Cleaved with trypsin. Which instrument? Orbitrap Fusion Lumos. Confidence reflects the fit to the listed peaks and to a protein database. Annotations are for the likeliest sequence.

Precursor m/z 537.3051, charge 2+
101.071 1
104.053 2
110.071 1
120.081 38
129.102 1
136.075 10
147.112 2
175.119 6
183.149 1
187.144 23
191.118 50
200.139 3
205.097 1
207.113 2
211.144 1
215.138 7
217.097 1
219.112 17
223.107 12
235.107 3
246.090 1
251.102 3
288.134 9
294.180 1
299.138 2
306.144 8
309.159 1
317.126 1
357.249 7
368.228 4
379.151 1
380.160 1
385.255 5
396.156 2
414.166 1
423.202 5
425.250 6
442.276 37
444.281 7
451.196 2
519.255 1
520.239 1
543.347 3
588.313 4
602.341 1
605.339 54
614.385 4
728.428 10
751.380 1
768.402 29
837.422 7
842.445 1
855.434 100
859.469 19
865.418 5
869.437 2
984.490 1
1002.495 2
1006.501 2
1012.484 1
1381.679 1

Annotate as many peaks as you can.
147.112 [y1], 357.249 [y3], 444.281 [y4], 543.347 [y5], 614.385 [y6], 728.428 [y7], 859.469 [y8], 215.138 [b2], 129.102 [y1-H2O], 842.445 [y8-NH3], 187.144 [a2], 104.053 [imm. M]

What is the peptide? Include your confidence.
- TLMNAVSPLK: very strong, 99%

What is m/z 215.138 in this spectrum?
m/z 215.138: b2, the first 2 residues (TL), charge 1+.

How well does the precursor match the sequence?
Calc. m/z 537.3048, error +0.5 ppm.

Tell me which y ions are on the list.
y1, y3, y4, y5, y6, y7 and y8.